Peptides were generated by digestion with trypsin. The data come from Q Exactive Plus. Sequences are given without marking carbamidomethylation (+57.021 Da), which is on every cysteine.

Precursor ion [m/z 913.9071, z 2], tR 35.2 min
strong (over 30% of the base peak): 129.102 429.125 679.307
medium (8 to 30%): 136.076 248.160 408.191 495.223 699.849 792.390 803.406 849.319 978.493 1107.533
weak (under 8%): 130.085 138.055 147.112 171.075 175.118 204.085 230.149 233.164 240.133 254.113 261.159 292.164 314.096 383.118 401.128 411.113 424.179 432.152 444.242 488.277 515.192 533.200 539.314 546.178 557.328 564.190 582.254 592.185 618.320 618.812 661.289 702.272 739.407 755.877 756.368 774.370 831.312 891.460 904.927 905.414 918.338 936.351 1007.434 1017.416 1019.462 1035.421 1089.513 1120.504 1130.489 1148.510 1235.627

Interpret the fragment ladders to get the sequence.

Given a precursor m/z of 913.9071 and a charge of 2+, the neutral mass equals 1825.800 Da.

y series | from C-terminus | start H2O + H+ (19.018):
y1 147.112: +128.094 = K
y2 248.160: +101.048 = T
y3 408.191: +160.031 = C(+57.02)
y4 495.223: +87.032 = S
y5 582.254: +87.031 = S
y6 679.307: +97.053 = P
y7 792.390: +113.083 = L/I
y8 891.460: +99.070 = V
y9 978.493: +87.033 = S
y10 1107.533: +129.040 = E
y11 1235.627: +128.094 = K
Going from the last y ion to the whole peptide (MH+): 591.18 = a gap, not read here

b series | from N-terminus | start H+ (1.007):
b? 314.096: +313.089 = a gap, not read here
b? 429.125: +115.029 = D
b? 592.185: +163.060 = Y
b? 849.319: +257.134 = a gap (could be A + W, or E + K, or R + T, in either order)
b? 936.351: +87.032 = S
b? 1035.421: +99.070 = V
b? 1148.510: +113.089 = L/I

The steps fix [gap 313.089]DYKESVLPSSCTK, where a mass stands for residues that they leave open. Mass does not tell L from I, so L stands for either.

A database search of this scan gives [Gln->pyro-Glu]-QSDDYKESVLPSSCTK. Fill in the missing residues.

[Gln->pyro-Glu]-QSD accounts for the 313.089 gap (calc. 313.091).
Peptide mass: 1825.804 Da (calculated).

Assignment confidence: very strong
Peaks accounted for: 147.112: y1; 248.160: y2; 408.191: y3; 495.223: y4; 582.254: y5; 679.307: y6; 792.390: y7; 891.460: y8; 978.493: y9; 1107.533: y10; 1235.627: y11; 618.320: y11²⁺; 699.849: y12²⁺; 314.096: b3; 429.125: b4; 592.185: b5; 849.319: b7; 936.351: b8; 1035.421: b9; 1148.510: b10; 129.102: y1-H2O; 130.085: y1-NH3; 230.149: y2-H2O; 661.289: y6-H2O; 1089.513: y10-H2O; 411.113: b4-H2O; 702.272: b6-H2O; 831.312: b7-H2O; 918.338: b8-H2O; 1017.416: b9-H2O; 1130.489: b10-H2O; 171.075: a2; 401.128: a4; 564.190: a5; 1007.434: a9; 292.164: int. YK; 432.152: int. PSSC; 444.242: int. KESV; 533.200: int. PSSCT; 136.076: imm(Y)